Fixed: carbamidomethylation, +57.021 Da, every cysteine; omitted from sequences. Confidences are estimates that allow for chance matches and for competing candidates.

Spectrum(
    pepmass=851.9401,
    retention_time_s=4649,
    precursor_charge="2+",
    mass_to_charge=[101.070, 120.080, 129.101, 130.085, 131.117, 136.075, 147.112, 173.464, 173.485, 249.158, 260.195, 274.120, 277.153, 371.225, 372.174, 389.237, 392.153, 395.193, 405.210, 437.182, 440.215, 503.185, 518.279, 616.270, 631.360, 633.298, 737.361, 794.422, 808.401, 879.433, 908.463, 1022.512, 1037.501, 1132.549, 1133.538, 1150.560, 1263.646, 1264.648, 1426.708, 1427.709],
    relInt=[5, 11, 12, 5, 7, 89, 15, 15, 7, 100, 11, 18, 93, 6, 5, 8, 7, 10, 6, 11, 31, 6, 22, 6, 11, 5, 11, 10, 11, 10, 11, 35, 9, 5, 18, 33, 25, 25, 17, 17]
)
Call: YLYLQNNYIEEIK - almost certain
Chemical formula: C80H119N17O24; Mass error: +2.5 ppm; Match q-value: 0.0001; Protein match: Lumican (ROHU_026584, A0A498ML95); Taxon: Labeo rohita; Precursor neutral mass: 1701.866 Da
Annotated peaks: Imm-Q at 101.070; y1-H2O at 129.101; y1-NH3 at 130.085; Imm-Y at 136.075; y1 at 147.112; a2 at 249.158; y2 at 260.195; b2 at 277.153; y3-H2O at 371.225; internal-IEE at 372.174; y3 at 389.237; internal-NNY at 392.153; internal-YLQ at 405.210; b3 at 440.215; y4 at 518.279; y5 at 631.360; y6 at 794.422; y7 at 908.463; y8 at 1022.512; y9-H2O at 1132.549; y9-NH3 at 1133.538; y9 at 1150.560; y10 at 1263.646; y10 isotope at 1264.648; y11 at 1426.708; y11 isotope at 1427.709

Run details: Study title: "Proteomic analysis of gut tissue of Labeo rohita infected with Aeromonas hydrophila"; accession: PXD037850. The biological material was derived from Labeo rohita. SDS lysis, FASP trypsin digestion, C18 tip cleanup; 1 ug peptides on Easy-nLC 1200 with Orbitrap Fusion, 120 min gradient, DDA, label-free quantification. The sample: material: intestine tissue; treatment: vehicle (PBS injection); time: 48 hours post infection. Peptides were generated by digestion with trypsin. How were the spectra acquired? On Orbitrap Fusion, using HCD.